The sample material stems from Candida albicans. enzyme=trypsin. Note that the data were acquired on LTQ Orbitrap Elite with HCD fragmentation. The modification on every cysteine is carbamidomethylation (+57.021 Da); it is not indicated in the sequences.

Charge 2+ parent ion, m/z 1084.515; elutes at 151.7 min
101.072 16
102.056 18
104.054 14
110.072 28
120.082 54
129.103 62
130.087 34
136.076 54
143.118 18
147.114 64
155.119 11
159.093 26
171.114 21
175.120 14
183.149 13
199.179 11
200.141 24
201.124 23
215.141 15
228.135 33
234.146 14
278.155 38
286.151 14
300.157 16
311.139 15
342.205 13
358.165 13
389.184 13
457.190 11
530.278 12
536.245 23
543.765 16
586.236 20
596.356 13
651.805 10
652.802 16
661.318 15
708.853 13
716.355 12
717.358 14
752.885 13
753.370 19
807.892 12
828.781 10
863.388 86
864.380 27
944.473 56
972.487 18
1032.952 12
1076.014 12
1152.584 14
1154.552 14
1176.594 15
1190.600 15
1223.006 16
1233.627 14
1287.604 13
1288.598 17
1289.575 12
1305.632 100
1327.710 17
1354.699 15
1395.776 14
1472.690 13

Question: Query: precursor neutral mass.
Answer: 2167.015 Da = 2 × (m/z − 1.00728).

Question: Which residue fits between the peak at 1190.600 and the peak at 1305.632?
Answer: The two peaks differ by 115.032; this matches aspartate (D), residue mass 115.027.

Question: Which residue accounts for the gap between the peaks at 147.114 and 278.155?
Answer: Delta = 131.041; match: methionine (M) (residue mass 131.040).

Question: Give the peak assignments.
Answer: [(102.056, "imm. E"), (104.054, "imm. M"), (120.082, "imm. F"), (129.103, "y1-H2O"), (130.087, "y1-NH3"), (147.114, "y1"), (159.093, "imm. W"), (278.155, "y2"), (286.151, "b2"), (389.184, "y3-H2O"), (530.278, "b4"), (536.245, "y4"), (586.236, "int PTEEE"), (716.355, "b5"), (807.892, "b13-H2O++"), (863.388, "y7"), (944.473, "b7"), (1076.014, "precursor-NH3++"), (1190.600, "b9"), (1287.604, "b10-H2O"), (1288.598, "b10-NH3"), (1305.632, "b10")]

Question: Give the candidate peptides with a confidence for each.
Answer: REPFWLDVFDPTEEEMK, 0.99

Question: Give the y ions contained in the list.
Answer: y1, y2, y4 and y7.